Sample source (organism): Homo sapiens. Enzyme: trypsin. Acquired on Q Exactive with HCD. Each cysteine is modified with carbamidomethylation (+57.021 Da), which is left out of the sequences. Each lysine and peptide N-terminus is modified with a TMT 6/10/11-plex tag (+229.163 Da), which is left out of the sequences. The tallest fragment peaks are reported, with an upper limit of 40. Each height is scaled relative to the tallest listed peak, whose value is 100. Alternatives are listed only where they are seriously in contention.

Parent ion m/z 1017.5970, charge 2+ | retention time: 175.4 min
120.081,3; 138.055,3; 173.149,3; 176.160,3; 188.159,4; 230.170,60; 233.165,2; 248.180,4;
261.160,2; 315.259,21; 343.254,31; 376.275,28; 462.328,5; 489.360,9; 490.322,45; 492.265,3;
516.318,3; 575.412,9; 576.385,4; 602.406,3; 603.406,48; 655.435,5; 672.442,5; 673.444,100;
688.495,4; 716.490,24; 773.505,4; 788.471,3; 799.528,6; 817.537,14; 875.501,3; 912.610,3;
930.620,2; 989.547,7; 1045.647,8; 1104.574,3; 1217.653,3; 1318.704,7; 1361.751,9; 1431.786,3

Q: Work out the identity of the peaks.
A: 120.081: immonium F, 230.170: whole tag, 233.165: int(FL-CO), 261.160: int(FL), 315.259: a1, 343.254: b1, 376.275: y1, 462.328: a2, 489.360: y2, 490.322: b2, 575.412: a3, 576.385: y3, 603.406: b3, 655.435: y4-H2O, 673.444: y4, 688.495: a4, 716.490: b4, 788.471: y5, 799.528: b5-H2O, 817.537: b5, 875.501: y6, 912.610: b6-H2O, 930.620: b6, 989.547: y7, 1045.647: b7, 1104.574: y8, 1217.653: y9, 1318.704: y10, 1361.751: b10, 1431.786: y11

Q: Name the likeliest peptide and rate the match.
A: IFLITLDNSDPSLK - 0.99

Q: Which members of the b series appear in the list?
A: b1, b2, b3, b4, b5, b6, b7 and b10.

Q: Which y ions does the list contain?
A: y1, y2, y3, y4, y5, y6, y7, y8, y9, y10 and y11.